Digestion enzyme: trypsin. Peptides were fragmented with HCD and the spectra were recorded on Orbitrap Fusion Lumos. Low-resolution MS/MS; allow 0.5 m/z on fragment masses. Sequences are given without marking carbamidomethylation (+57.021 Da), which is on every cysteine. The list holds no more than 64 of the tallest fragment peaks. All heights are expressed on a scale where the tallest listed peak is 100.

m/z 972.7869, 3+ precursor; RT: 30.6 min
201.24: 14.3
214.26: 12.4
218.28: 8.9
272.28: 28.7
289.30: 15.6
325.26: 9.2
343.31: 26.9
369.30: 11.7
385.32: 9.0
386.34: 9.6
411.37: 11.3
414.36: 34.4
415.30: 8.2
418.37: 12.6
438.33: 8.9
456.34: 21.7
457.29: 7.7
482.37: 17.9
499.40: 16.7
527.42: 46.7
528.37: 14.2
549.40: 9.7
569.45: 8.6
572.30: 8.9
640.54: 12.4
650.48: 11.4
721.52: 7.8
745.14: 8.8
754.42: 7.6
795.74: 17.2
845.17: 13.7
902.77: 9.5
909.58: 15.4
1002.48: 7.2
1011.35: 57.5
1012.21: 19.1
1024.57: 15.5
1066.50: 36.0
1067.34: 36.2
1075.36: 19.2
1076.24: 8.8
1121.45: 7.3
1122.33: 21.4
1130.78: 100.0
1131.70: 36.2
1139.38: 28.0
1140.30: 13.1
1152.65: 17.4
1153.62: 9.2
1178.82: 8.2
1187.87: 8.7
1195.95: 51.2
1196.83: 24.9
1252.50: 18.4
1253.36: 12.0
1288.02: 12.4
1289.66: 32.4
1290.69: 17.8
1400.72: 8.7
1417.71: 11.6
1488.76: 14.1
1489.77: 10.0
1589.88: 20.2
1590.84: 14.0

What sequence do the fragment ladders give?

A precursor at m/z 972.7869 with charge 3+ means a neutral mass of 2915.339 Da.

y ions: C-terminus first, starting mass water plus a proton (19.018):
y2 218.28: +199.26 = a gap that could be A + K/Q
y3 289.30: +71.02 = A
y4 418.37: +129.07 = E
y5 549.40: +131.03 = M
y6 650.48: +101.08 = T
y7 721.52: +71.04 = A
y9 909.58: +188.06 = a gap that could be G + M, or S + T
y10 1024.57: +114.99 = D
y11 1152.65: +128.08 = K/Q
y12 1289.66: +137.01 = H
y13 1417.71: +128.05 = K/Q
y14 1488.76: +71.05 = A
y15 1589.88: +101.12 = T
Going from the last y ion to the whole peptide (MH+): 1326.47 = a gap, not read here

b ions: N-terminus first, starting mass one proton (1.007):
b ion 214.26: +213.25 = a gap that could be G + R, or N + V
b ion 343.31: +129.05 = E
b ion 414.36: +71.05 = A
b ion 527.42: +113.06 = L/I
b ion 640.54: +113.12 = L/I

Between the cleavages of b 640.54 and y 1589.88, by the precursor mass: 686.93 = a gap, not read here

Combined: [213.25]EALL[686.93]TA(K/Q)H(K/Q)D[188.06]ATMEA[199.26]. These steps give only the mass of each gap. Any L could be I.

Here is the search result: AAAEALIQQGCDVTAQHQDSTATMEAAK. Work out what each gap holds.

AAA accounts for the 213.25 gap (calc. 213.111).
QQGC[Carbamidomethyl]DV accounts for the 686.93 gap (calc. 687.265).
ST accounts for the 188.06 gap (calc. 188.080).
AK accounts for the 199.26 gap (calc. 199.132).
Its calculated mass is 2915.339 Da, and the precursor gives 2915.339.

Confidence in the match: confident, 99%
Fragment annotation: [(218.28, "y2"), (289.30, "y3"), (418.37, "y4"), (549.40, "y5"), (650.48, "y6"), (721.52, "y7"), (909.58, "y9"), (1024.57, "y10"), (1152.65, "y11"), (1289.66, "y12"), (1417.71, "y13"), (1488.76, "y14"), (745.14, "y14^2+"), (1589.88, "y15"), (795.74, "y15^2+"), (845.17, "y16^2+"), (902.77, "y17^2+"), (1011.35, "y19^2+"), (1075.36, "y20^2+"), (1139.38, "y21^2+"), (1195.95, "y22^2+"), (1252.50, "y23^2+"), (1288.02, "y24^2+"), (214.26, "b3"), (343.31, "b4"), (414.36, "b5"), (527.42, "b6"), (640.54, "b7"), (201.24, "y2-17"), (272.28, "y3-17"), (1400.72, "y13-17"), (325.26, "b4-18"), (386.34, "a5"), (499.40, "a6"), (415.30, "b5 isotope"), (528.37, "b6 isotope"), (1153.62, "y11 isotope"), (1290.69, "y12 isotope"), (1489.77, "y14 isotope"), (1590.84, "y15 isotope")]